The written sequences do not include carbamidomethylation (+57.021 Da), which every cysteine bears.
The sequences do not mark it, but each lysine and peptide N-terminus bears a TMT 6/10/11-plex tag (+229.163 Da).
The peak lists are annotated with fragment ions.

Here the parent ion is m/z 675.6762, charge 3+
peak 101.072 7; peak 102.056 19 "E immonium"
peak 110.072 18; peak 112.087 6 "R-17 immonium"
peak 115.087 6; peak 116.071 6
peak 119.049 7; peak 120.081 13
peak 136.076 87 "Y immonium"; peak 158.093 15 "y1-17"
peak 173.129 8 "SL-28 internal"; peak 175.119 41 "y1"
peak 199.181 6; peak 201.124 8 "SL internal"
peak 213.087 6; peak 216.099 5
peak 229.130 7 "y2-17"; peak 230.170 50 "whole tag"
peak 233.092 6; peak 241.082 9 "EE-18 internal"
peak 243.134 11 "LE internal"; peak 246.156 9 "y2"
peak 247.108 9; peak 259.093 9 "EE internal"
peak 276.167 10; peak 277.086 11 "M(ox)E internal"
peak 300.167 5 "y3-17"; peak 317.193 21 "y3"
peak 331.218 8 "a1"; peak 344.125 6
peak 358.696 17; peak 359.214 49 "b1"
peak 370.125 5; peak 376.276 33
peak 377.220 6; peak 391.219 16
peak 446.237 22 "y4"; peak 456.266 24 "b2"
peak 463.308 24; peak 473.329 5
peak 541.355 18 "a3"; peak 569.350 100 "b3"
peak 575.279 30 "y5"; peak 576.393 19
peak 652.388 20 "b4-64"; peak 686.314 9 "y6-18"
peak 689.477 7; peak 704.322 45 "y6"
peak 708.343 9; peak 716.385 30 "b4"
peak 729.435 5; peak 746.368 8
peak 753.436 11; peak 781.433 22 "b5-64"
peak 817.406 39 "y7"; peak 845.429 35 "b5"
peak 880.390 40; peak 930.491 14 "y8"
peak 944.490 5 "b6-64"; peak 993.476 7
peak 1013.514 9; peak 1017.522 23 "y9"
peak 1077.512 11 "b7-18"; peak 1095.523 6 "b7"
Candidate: EPLM(ox)EYSLLEEEAAR
Probability: 0.99
PTMs: oxidation on M4 | Chemical formula: C85[13C]4H142N19[15N]O31S | Precursor mass error: +4.6 ppm | Share of listed intensity explained: 72% | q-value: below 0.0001 | Source protein: Obscurin (Obscn, A2AAJ9) | Residues: 7863-7877 | Protein's organism: Mus musculus | Neutral mass: 2024.007 Da | Order taken from the database: none

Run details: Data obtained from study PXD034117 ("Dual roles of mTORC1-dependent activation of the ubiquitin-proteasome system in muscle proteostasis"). Sample species: Mus musculus. Recorded for this sample: material: skeletal muscle. Protease used: trypsin. Instrument = Q Exactive HF.